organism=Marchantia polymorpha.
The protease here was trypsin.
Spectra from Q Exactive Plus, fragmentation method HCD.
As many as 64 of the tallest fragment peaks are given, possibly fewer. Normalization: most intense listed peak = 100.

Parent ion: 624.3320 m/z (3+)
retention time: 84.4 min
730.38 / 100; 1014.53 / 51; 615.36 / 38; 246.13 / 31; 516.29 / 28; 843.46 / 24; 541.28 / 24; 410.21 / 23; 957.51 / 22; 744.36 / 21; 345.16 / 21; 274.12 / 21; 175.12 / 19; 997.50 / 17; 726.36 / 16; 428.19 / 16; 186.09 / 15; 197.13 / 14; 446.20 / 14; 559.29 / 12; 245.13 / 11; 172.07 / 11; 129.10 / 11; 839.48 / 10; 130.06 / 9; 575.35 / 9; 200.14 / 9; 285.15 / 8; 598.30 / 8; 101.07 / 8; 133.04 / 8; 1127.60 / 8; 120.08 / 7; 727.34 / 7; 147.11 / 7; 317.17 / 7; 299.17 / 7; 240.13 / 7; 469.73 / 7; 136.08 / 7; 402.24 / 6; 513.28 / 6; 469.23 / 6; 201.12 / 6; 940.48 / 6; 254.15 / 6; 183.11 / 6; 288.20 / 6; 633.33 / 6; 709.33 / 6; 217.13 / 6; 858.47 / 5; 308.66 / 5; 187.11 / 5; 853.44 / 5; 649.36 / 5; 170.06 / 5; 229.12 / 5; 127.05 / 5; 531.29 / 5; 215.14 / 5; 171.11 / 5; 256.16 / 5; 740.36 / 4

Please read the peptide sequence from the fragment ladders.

Precursor: m/z 624.3320; charge: 3+; neutral mass: 1869.974 Da.

y ions, from the C-terminus, starting at water plus a proton (19.018):
y1 175.12: +156.10 = R
y2 288.20: +113.08 = L/I
y3 402.24: +114.04 = N
y4 516.29: +114.05 = N
y5 615.36: +99.07 = V
y6 730.38: +115.02 = D
y7 843.46: +113.08 = L/I
y8 957.51: +114.05 = N
y9 1014.53: +57.02 = G
Mass difference, last y ion to MH+: 856.45 = a gap of unknown composition

Beginning at a proton (1.007), read the b ions from the N-terminus:
b2 274.12: +273.11 = tentatively C(+57.02) + L/I, or S + W, order unknown
b3 345.16: +71.04 = A
b4 446.20: +101.04 = T
b5 559.29: +113.09 = L/I
b7 744.36: +185.07 = tentatively A + N, or G + Q, order unknown

Joining the ladders at b 744.36 and y 1014.53: 113.10 = L/I

Partial sequence: [273.11]ATL[185.07]LGNLDVNNLR. L = Leu or Ile.

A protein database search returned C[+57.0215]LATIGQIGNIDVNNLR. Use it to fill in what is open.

273.11 Da is C[+57.0215]L, whose residues add up to 273.115.
185.07 Da is GQ, whose residues add up to 185.080.
Calculated mass 1869.973 Da; observed 1869.974 Da.

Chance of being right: 99%
Identified fragments: 101.07 (immonium Q), 133.04 (a1), 171.11 (int IG), 172.07 (int GN), 175.12 (y1), 186.09 (int GQ), 197.13 (int TI-H2O), 201.12 (int ID-CO), 215.14 (int TI), 229.12 (int ID), 246.13 (a2), 274.12 (b2), 285.15 (int IGN), 288.20 (y2), 299.17 (int IGQ), 345.16 (b3), 402.24 (y3), 428.19 (b4-H2O), 446.20 (b4), 516.29 (y4), 531.29 (a5), 541.28 (b5-H2O), 559.29 (b5), 598.30 (b6-H2O), 615.36 (y5), 726.36 (b7-H2O), 727.34 (b7-NH3), 730.38 (y6), 744.36 (b7), 843.46 (y7), 940.48 (y8-NH3), 957.51 (y8), 997.50 (y9-NH3), 1014.53 (y9)